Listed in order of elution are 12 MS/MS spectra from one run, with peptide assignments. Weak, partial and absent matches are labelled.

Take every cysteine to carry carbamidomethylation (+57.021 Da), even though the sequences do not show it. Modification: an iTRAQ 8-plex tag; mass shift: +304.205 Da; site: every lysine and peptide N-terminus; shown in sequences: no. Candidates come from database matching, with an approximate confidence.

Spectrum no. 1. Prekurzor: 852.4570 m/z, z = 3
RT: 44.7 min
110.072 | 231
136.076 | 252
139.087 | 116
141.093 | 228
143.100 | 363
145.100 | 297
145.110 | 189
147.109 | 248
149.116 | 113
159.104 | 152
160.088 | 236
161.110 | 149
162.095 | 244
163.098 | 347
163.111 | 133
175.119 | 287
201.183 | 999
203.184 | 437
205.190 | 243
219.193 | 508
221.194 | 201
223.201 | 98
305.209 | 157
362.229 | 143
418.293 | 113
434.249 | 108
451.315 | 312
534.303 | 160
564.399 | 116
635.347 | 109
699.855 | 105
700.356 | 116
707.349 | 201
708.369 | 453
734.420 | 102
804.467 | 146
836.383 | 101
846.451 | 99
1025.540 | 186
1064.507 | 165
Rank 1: GTEDELDKYSEDLK at M+1
Match probability: 80%
Neutral mass: 2554.349 Da (M+1 peak)
Matched peaks: 136.08 [immonium Y], 305.21 [cleaved tag], 362.23 [b1], 451.32 [y1], 564.40 [y2], 707.35 [b4], 836.38 [b5], 846.45 [precursor-NH3 3+], 1064.51 [b7]

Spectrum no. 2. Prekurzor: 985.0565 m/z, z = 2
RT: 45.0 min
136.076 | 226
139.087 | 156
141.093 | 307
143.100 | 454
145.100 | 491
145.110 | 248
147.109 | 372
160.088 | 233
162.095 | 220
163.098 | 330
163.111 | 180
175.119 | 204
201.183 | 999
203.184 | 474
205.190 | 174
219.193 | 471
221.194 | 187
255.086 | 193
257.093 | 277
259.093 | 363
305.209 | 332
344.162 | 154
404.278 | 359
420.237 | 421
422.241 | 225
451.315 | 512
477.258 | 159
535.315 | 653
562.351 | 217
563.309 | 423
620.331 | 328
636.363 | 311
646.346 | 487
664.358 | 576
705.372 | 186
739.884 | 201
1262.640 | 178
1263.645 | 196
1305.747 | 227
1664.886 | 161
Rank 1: E(-18.01)FTPPVQAAYQK
Match probability: 30%
Neutral mass: 1968.098 Da
Matched peaks: 136.08 [immonium Y], 422.24 [int. PPVQ], 451.32 [y1], 535.32 [a2], 562.35 [y2-NH3], 563.31 [b2], 636.36 [a3], 646.35 [b3-H2O], 664.36 [b3], 1305.75 [y9]

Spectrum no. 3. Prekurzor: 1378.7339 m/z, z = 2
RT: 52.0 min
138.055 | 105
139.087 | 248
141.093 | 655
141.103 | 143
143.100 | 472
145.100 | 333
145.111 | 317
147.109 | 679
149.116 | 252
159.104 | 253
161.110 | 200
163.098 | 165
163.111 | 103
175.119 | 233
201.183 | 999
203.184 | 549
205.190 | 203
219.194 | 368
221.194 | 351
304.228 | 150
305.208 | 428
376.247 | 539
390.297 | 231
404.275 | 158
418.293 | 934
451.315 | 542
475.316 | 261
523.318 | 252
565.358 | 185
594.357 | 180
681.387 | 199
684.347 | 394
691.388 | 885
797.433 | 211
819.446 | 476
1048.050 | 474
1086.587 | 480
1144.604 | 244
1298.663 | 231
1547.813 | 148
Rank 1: LGTDQPLDQATISLQM(+15.99)GTNK at M+1
Match probability: 70%
Competing matches: LGTDQPLDQ(+0.98)ATISLQM(+15.99)GTNK [10%]; LGTDQPLDQATISLQ(+0.98)M(+15.99)GTNK [10%]
Deamidation and a 13C precursor both add about 1 Da.
Species: Homo sapiens; Neutral mass: 2755.453 Da (M+1 peak)
Matched peaks for the leading candidate: 305.21 [cleaved tag], 390.30 [a1], 418.29 [b1], 451.32 [y1], 475.32 [b2], 565.36 [y2], 691.39 [b4], 797.43 [y12-H2O 2+], 819.45 [b5], 1144.60 [b8]

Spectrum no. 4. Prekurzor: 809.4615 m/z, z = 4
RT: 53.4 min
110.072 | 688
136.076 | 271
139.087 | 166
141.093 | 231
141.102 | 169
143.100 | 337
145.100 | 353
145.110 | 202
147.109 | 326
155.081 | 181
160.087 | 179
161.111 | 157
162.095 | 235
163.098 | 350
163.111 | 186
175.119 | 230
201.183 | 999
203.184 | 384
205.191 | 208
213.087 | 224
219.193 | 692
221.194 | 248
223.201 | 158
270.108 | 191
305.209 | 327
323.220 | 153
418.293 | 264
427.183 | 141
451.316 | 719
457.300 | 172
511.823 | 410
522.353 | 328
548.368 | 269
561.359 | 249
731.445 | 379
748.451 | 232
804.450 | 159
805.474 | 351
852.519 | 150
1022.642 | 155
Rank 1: IKGDVPSVGLEGPDVDLQGPEAK at M+2
Match probability: 90%
Calculated mass: 3231.8119 Da; Share of listed intensity explained: 34%; Species: Homo sapiens; Neutral mass: 3233.817 Da (M+2 peak)
Matched peaks: 270.11 [int. GPD], 305.21 [cleaved tag], 418.29 [b1], 427.18 [int. PDVD], 451.32 [y1], 511.82 [b4 2+], 522.35 [y2], 561.36 [b5 2+], 731.45 [b9 2+], 748.45 [y4], 804.45 [precursor-H2O 4+], 805.47 [y5], 852.52 [b11 2+], 1022.64 [b4]

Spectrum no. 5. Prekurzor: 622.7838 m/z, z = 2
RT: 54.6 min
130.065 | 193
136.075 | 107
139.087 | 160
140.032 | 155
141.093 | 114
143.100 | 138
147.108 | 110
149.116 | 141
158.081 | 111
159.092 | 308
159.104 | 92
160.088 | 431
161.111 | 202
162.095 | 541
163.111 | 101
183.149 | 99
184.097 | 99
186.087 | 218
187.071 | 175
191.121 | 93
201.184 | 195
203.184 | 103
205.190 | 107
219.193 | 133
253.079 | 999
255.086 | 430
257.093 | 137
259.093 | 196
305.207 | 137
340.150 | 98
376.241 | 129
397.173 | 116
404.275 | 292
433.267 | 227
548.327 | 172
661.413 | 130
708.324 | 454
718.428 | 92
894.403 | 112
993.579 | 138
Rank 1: QCDWFQG
Match probability: 90%
Calculated mass: 1243.5599 Da; Share of listed intensity explained: 19%; Species: Homo sapiens; Neutral mass: 1243.553 Da; Termini: one end was not made by the enzyme
Matched peaks: 159.09 [immonium W], 186.09 [y2-H2O], 187.07 [y2-NH3], 433.27 [b1], 708.32 [b3], 894.40 [b4]

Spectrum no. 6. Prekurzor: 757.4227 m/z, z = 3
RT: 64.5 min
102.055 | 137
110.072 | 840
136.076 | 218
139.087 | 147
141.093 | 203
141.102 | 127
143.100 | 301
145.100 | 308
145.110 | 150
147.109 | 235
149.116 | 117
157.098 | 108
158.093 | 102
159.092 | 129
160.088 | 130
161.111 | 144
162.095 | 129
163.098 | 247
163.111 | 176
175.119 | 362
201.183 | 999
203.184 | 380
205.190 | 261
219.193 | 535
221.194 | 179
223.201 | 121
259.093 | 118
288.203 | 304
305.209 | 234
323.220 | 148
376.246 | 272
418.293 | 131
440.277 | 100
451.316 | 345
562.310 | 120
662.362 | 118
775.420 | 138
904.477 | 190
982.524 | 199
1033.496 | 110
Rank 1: AGEAGKLEEVMQELR at M+2
Match probability: 85%
Calculated mass: 2267.2405 Da; Share of listed intensity explained: 19%; Species: Homo sapiens; Neutral mass: 2269.246 Da (M+2 peak)
Matched peaks: 102.06 [immonium E], 158.09 [y1-NH3], 175.12 [y1], 288.20 [y2], 376.25 [b1], 562.31 [b3], 775.42 [y6], 982.52 [b13-NH3 2+], 1033.50 [y8]

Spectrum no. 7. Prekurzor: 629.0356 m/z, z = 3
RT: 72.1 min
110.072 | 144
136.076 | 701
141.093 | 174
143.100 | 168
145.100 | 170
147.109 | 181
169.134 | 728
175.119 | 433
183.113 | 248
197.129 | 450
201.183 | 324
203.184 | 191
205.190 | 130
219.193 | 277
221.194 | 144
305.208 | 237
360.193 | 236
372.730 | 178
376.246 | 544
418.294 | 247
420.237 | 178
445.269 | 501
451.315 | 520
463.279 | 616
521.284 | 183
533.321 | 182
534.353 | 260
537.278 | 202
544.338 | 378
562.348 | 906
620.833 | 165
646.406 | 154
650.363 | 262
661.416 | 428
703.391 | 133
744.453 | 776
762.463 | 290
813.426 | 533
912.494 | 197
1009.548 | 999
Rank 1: ASVVTLPVYLNFTR at M+1
Match probability: 99%
Calculated mass: 1883.0823 Da; Share of listed intensity explained: 69%; Species: Homo sapiens; Neutral mass: 1884.085 Da (M+1 peak)
Matched peaks: 136.08 [immonium Y], 169.13 [int. PV-CO], 175.12 [y1], 197.13 [int. PV], 360.19 [int. PVY], 376.25 [b1], 445.27 [b2-H2O], 463.28 [b2], 534.35 [a3], 537.28 [y4], 544.34 [b3-H2O], 562.35 [b3], 650.36 [y5], 661.42 [b4], 744.45 [b5-H2O], 762.46 [b5], 813.43 [y6], 912.49 [y7], 1009.55 [y8]

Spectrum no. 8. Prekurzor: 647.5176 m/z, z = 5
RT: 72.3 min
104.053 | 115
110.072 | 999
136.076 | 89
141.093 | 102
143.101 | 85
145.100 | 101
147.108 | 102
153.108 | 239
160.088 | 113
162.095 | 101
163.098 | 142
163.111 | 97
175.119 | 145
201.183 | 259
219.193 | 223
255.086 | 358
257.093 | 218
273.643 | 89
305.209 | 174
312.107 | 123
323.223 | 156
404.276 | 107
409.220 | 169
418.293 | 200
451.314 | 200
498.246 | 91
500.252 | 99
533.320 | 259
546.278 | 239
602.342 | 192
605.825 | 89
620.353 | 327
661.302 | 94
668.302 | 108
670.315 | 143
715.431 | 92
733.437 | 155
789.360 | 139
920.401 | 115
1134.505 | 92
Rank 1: IDSLLEN(+0.98)DRQQTHMLDVMQDHFSR
Match probability: 25%
Competing matches: IDSLLENDRQQTHMLDVMQDHFSR at M+1 [25%]; IDSLLENDRQQ(+0.98)THMLDVMQDHFSR [20%]; IDSLLENDRQ(+0.98)QTHMLDVMQDHFSR [20%]
Species: Homo sapiens; Neutral mass: 3232.552 Da
Matched peaks for the leading candidate: 104.05 [immonium M], 110.07 [immonium H], 175.12 [y1], 273.64 [y4 2+], 305.21 [cleaved tag], 409.22 [y3], 418.29 [b1], 533.32 [b2], 546.28 [y4], 602.34 [b3-H2O], 620.35 [b3], 661.30 [y5], 715.43 [b4-H2O], 733.44 [b4], 789.36 [y6], 920.40 [y7], 1134.51 [y9]

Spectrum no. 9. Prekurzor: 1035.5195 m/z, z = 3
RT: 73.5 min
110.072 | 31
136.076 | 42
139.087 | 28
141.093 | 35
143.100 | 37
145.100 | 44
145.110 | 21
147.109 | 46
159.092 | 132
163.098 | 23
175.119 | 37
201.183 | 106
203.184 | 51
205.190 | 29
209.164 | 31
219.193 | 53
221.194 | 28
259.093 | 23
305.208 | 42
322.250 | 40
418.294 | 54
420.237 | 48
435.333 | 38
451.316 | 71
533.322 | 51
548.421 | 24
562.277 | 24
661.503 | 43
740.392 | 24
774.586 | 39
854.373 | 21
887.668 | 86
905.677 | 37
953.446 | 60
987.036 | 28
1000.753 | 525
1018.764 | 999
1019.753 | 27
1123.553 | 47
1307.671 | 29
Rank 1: DFDDGVLGLAWVGAPSGSSGGICEK at M+2
Match probability: 90%
Calculated mass: 3101.5589 Da; Share of listed intensity explained: 15%; Species: Homo sapiens; Neutral mass: 3103.537 Da (M+2 peak)
Matched peaks: 159.09 [immonium W], 305.21 [cleaved tag], 420.24 [b1], 451.32 [y1], 740.39 [y3], 854.37 [b5], 953.45 [b6], 1123.55 [b8], 1307.67 [b10]

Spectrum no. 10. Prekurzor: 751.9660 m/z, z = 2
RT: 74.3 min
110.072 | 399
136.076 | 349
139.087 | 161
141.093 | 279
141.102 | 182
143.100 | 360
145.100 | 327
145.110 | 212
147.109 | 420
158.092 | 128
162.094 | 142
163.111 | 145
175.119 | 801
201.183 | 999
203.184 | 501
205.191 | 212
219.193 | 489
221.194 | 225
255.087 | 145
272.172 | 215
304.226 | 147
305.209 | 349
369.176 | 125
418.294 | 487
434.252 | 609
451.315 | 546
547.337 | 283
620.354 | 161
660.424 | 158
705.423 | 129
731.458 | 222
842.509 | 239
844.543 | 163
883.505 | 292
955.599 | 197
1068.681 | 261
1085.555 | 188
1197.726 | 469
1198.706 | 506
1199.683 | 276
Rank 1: ELLALIQLER at M+1
Match probability: 99%
Calculated mass: 1500.9182 Da; Share of listed intensity explained: 24%; Species: Homo sapiens; Neutral mass: 1501.917 Da (M+1 peak)
Matched peaks: 158.09 [y1-NH3], 175.12 [y1], 434.25 [b1], 547.34 [b2], 660.42 [b3], 731.46 [b4], 842.51 [y7], 844.54 [b5], 955.60 [y8], 1068.68 [y9]

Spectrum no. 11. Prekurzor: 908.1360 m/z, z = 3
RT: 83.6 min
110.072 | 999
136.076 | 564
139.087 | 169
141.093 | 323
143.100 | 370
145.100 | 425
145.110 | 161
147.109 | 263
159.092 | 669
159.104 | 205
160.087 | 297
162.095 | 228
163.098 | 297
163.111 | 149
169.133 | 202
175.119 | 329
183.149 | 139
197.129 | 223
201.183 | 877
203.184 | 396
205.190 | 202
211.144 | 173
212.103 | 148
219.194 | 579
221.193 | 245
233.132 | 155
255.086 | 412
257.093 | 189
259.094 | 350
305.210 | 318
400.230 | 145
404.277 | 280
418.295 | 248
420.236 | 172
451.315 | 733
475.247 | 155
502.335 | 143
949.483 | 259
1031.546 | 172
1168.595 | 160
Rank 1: DSATAQAWFSAIHSNVNDLLTR at M+1
Match probability: 80%
Neutral mass: 2721.386 Da (M+1 peak)
Matched peaks: 110.07 [immonium H], 159.09 [immonium W], 175.12 [y1], 305.21 [cleaved tag], 420.24 [b1], 502.34 [y4], 949.48 [b7], 1031.55 [y9], 1168.60 [y10]

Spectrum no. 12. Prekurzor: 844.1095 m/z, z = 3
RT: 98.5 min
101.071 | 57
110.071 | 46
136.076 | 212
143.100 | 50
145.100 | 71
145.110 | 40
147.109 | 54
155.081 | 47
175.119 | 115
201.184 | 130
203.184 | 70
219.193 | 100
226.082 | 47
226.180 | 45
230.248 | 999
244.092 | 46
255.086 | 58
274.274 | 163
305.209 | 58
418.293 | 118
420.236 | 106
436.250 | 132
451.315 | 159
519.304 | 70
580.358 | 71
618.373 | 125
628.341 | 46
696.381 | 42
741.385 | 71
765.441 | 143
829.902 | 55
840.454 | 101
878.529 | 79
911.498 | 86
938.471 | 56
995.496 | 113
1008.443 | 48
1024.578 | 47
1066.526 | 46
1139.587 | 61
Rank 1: LQAALASTQQFQQMFDELR at M+1
Match probability: 30%
Competing matches: LQ(+0.98)AALASTQQFQQMFDELR [5%]
Deamidation and a 13C precursor both add about 1 Da.
Neutral mass: 2529.307 Da (M+1 peak)
Matched peaks for the leading candidate: 101.07 [immonium Q], 175.12 [y1], 418.29 [b1]

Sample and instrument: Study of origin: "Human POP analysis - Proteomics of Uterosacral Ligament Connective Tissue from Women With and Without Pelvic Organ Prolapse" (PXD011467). The analysed material came from Homo sapiens. Sample conditions: material: uterosacral ligament connective tissue. enzyme=trypsin. Measurements were performed with Q Exactive as the instrument.